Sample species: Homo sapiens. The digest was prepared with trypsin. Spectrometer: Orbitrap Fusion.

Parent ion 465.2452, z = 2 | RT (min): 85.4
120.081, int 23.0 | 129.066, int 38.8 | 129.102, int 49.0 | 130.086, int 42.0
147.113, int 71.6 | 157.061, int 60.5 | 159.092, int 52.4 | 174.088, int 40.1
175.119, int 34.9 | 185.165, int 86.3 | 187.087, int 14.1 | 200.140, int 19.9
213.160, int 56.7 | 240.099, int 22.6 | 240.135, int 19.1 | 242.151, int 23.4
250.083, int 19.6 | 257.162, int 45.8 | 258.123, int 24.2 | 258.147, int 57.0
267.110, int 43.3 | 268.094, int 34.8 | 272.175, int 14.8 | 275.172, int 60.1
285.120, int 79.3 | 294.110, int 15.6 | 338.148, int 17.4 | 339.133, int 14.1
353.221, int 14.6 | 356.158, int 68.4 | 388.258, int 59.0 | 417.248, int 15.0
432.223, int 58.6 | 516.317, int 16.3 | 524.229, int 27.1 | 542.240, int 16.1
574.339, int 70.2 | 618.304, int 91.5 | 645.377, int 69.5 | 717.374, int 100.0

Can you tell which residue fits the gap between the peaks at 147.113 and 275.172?
The gap is 128.059, which matches glutamine (Q), residue mass 128.059.

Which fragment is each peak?
147.113 (y1) | 275.172 (y2) | 388.258 (y3) | 574.339 (y4) | 645.377 (y5) | 157.061 (b1) | 285.120 (b2) | 356.158 (b3) | 542.240 (b4) | 129.102 (y1-H2O) | 130.086 (y1-NH3) | 257.162 (y2-H2O) | 258.147 (y2-NH3) | 267.110 (b2-H2O) | 268.094 (b2-NH3) | 338.148 (b3-H2O) | 339.133 (b3-NH3) | 524.229 (b4-H2O) | 129.066 (a1) | 242.151 (IQ internal) | 258.123 (AW internal) | 159.092 (W immonium)

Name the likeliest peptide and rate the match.
[Formyl]-QQAWIQK
Estimated confidence: fairly high, 85%

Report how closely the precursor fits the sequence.
m/z (calc) = 465.2456; error = -0.9 ppm.

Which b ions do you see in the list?
b1, b2, b3 and b4.